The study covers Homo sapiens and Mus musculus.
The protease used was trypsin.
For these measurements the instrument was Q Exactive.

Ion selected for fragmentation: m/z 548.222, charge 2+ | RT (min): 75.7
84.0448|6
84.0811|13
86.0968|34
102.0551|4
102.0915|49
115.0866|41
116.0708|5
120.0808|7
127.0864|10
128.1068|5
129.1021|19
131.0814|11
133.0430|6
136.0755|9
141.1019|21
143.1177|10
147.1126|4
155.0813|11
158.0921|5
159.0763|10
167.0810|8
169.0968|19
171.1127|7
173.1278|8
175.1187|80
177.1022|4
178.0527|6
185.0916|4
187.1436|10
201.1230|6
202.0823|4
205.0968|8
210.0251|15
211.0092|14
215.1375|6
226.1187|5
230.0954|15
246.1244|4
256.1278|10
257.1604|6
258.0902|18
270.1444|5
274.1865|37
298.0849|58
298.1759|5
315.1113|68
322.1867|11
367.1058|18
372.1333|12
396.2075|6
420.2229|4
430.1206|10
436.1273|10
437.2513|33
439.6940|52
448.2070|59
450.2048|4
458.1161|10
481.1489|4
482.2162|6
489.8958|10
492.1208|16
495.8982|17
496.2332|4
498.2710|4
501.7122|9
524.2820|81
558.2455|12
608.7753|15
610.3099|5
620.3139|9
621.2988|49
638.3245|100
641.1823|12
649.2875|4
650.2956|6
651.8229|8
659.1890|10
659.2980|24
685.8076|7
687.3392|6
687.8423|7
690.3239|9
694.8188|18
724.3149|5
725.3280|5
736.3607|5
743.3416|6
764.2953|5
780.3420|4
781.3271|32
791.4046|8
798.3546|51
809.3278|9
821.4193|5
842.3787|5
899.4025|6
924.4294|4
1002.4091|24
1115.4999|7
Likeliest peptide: C(pyrocam)GPC(cam)NSYVR
ID confidence: likely, 75%
Runners-up: anything else, unlikely, 25%
Labelled peaks: y5 638.32, y4 524.28, y1 175.12, internal GPC(cam) 315.11, y7++ 448.21, b3 298.08, y7-NH3++ 439.69, y6 798.35, y5-NH3 621.30, y2 274.19, y3 437.25, y6-NH3 781.33, internal PC(cam) 258.09, internal PC(cam)-CO 230.10, internal PC(cam)N 372.13, b6-H2O 641.18, internal GP 155.08, b6 659.19, b4 458.12, internal GP-CO 127.09, a4 430.12, imm Y 136.08, y5-H2O 620.31, imm C(cam) 133.04, y2-NH3 257.16, y1-NH3 158.09, internal NS 202.08, y3-NH3 420.22, y6-H2O 780.34